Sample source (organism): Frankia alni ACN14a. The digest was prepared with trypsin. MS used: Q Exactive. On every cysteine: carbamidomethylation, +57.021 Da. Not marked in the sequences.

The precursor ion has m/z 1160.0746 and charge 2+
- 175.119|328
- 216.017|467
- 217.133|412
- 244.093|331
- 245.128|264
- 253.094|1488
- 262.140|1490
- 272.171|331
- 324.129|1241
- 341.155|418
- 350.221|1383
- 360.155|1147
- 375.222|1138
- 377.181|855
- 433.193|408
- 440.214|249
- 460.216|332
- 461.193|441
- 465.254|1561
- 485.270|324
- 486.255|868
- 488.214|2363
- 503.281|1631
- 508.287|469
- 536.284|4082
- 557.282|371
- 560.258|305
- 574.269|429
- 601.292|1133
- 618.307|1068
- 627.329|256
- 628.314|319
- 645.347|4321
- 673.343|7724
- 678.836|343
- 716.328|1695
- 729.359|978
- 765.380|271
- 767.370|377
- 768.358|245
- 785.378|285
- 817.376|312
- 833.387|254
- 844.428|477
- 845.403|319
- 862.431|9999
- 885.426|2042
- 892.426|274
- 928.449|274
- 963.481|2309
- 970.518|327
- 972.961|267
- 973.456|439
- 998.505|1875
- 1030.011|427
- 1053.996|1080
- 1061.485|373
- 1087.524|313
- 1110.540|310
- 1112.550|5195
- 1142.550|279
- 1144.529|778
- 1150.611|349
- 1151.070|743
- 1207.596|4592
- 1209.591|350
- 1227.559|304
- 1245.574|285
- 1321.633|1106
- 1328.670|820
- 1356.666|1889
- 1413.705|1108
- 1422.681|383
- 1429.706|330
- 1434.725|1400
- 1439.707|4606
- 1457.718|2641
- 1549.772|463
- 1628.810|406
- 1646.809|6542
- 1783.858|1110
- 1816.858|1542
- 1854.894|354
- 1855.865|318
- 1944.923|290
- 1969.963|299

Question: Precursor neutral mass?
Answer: The expression (m/z − 1.00728) × 2 evaluates to 2318.135 Da.

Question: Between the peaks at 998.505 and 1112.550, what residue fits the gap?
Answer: Measured gap 114.045 versus residue mass 114.043: a match to asparagine (N).

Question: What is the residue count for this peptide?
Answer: Residue count: 20.

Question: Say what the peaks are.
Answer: 262.140 -> y2 +DK, 375.222 -> y3 +I, 503.281 -> y4 +Q, 618.307 -> y5 +D, 765.380 -> y6 +F, 862.431 -> y7 +P, 963.481 -> y8 +T, 1110.540 -> y9 +F, 1207.596 -> y10 +P, 1321.633 -> y11 +N, 1434.725 -> y12 +L, 1549.772 -> y13 +D, 1646.809 -> y14 +P, 1783.858 -> y15 +H, 892.426 -> y15 2+, 1854.894 -> y16 +A, 1969.963 -> y17 +D, 1053.996 -> y18 2+ +H, 350.221 -> b3 +VLH, 465.254 -> b4 +D, 536.284 -> b5 +A, 673.343 -> b6 +H, 885.426 -> b8 +PD, 998.505 -> b9 +L, 1112.550 -> b10 +N, 1209.591 -> b11 +P, 1356.666 -> b12 +F, 678.836 -> b12 2+, 1457.718 -> b13 +T, 729.359 -> b13 2+, 1816.858 -> b16 +PFD, 1944.923 -> b17 +Q, 972.961 -> b17 2+, 485.270 -> y4-H2O, 486.255 -> y4-NH3, 601.292 -> y5-NH3, 844.428 -> y7-H2O, 845.403 -> y7-NH3, 1628.810 -> y14-H2O, 1439.707 -> b13-H2O, 508.287 -> a5, 645.347 -> a6, 1328.670 -> a12, 1151.070 -> precursor-H2O 2+, 217.133 -> int(PF-CO), 244.093 -> int(DQ), 245.128 -> int(PF), 253.094 -> int(HD), 324.129 -> int(HDA), 360.155 -> int(PFD), 440.214 -> int(PDLN), 460.216 -> int(NPFT), 461.193 -> int(HDAH), 488.214 -> int(PFDQ), 716.328 -> int(PFDQID), 973.456 -> b17 2+ isotope

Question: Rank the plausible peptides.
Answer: VLHDAHPDLNPFTPFDQIDK - very high

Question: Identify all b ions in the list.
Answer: b3, b4, b5, b6, b8, b9, b10, b11, b12, b13, b16 and b17.

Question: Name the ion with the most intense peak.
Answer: That peak, m/z 862.431, is y7: the last 7 residues (PFDQIDK), charge 1+.

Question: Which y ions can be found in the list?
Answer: y2, y3, y4, y5, y6, y7, y8, y9, y10, y11, y12, y13, y14, y15, y16, y17 and y18.

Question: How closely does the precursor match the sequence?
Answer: Expected m/z 1160.0738; deviation +0.6 ppm.